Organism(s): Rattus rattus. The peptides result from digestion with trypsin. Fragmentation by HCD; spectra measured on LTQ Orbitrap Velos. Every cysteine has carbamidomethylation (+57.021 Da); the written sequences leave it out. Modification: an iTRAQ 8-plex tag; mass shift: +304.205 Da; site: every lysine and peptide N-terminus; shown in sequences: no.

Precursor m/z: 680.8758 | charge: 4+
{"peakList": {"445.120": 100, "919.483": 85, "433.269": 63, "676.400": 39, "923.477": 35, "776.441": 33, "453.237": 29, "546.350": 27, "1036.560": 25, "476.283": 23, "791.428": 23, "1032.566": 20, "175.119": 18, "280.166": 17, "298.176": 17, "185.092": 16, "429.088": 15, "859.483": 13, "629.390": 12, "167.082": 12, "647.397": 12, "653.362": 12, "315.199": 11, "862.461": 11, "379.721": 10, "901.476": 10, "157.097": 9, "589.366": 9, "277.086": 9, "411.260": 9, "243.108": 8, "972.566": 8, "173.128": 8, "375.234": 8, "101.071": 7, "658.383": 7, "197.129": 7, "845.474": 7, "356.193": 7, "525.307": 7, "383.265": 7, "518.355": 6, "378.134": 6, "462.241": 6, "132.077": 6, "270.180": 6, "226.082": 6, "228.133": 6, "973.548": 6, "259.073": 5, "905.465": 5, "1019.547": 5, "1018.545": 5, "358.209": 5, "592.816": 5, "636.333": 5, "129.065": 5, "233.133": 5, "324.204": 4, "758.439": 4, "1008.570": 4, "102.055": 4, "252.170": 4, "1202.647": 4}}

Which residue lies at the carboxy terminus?
R = arginine.

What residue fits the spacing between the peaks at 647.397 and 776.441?
With a residue mass of 129.043, glutamate (E) matches the gap of 129.044.

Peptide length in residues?
The peptide is 22 residues long.

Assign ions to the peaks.
101.07 = imm. Q, 102.06 = imm. E, 129.07 = internal GA, 157.10 = internal PS-CO, 167.08 = internal PS-H2O, 175.12 = y1, 185.09 = internal PS, 228.13 = internal LN, 243.11 = internal NQ, 259.07 = internal EM[+15.9949]-H2O, 277.09 = internal EM[+15.9949], 280.17 = internal LPS-H2O, 298.18 = internal LPS, 356.19 = internal LNQ, 358.21 = y3-NH3, 375.23 = y3, 378.13 = internal TEM[+15.9949], 411.26 = internal LPSI, 433.27 = b1, 476.28 = y4, 518.36 = a2, 525.31 = internal PSILN, 546.35 = b2, 589.37 = y5, 629.39 = b3-H2O, 647.40 = b3, 653.36 = internal PSILNQ, 658.38 = y6-H2O, 676.40 = y6, 758.44 = b4-H2O, 776.44 = b4, 791.43 = y7, 859.48 = b5-CH4SO, 862.46 = y8, 901.48 = y9-H2O, 905.47 = b5-H2O, 919.48 = y9, 923.48 = b5, 972.57 = b6-CH4SO, 1008.57 = a6, 1018.55 = b6-H2O, 1019.55 = b6-NH3, 1032.57 = y10, 1036.56 = b6, 1202.65 = b8-H2O

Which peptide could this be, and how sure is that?
QLTEM[+15.9949]LPSILNQLGADSLTSLR
Match confidence: 99%

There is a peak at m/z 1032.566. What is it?
m/z 1032.566 is identified as y10, representing the last 10 residues (LGADSLTSLR), charge 1+.

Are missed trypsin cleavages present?
Zero.

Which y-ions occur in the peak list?
y1, y3, y4, y5, y6, y7, y8, y9 and y10.